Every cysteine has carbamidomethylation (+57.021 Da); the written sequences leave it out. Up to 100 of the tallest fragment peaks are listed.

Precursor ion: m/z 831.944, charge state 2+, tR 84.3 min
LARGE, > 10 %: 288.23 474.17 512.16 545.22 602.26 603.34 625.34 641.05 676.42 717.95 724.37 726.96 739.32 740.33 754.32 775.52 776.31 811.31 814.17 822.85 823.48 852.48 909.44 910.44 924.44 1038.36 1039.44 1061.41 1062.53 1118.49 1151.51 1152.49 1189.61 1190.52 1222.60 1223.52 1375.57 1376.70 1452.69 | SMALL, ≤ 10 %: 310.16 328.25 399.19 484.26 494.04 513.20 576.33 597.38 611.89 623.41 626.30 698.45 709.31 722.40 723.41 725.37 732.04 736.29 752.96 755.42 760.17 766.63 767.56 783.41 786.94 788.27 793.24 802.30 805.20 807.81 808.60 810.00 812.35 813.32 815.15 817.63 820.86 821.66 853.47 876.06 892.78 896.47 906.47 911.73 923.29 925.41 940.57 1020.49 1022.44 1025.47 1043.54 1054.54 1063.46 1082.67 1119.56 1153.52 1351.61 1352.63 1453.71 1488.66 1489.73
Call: IPTEAIEGIHGAGELR [0.99]
Modified residues: none | Theoretical neutral mass: 1661.8737 Da | Intensity explained: 77% | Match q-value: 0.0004 | Residues the ladder does not order: G13-E14
Ion assignments: 288.23 y2, 474.17 y4, 545.22 y5, 602.26 y6, 739.32 y7, 852.48 y8, 909.44 y9, 1038.36 y10, 1151.51 y11, 576.33 y11^2+, 1222.60 y12, 611.89 y12^2+, 1351.61 y13, 676.42 y13^2+, 1452.69 y14, 726.96 y14^2+, 775.52 y15^2+, 512.16 b5, 625.34 b6, 754.32 b7, 811.31 b8, 924.44 b9, 1061.41 b10, 1118.49 b11, 1189.61 b12, 1375.57 b14, 1488.66 b15, 399.19 y3-H2O, 1020.49 y10-H2O, 717.95 y14-H2O^2+, 736.29 b7-H2O, 793.24 b8-H2O, 906.47 b9-H2O, 1043.54 b10-H2O, 484.26 a5, 597.38 a6, 896.47 a9, 822.85 prec-H2O^2+, 513.20 b5 isotope, 603.34 y6 isotope, 740.33 y7 isotope, 755.42 b7 isotope, 812.35 b8 isotope, 853.47 y8 isotope, 910.44 y9 isotope, 925.41 b9 isotope, 1039.44 y10 isotope, 1062.53 b10 isotope, 1119.56 b11 isotope, 1152.49 y11 isotope, 1223.52 y12 isotope, 1352.63 y13 isotope, 1376.70 b14 isotope, 1453.71 y14 isotope

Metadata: Digestion enzyme: trypsin. Data were collected with CID fragmentation on LTQ Orbitrap Velos. Fragment masses are of low resolution, good to about 0.5 m/z.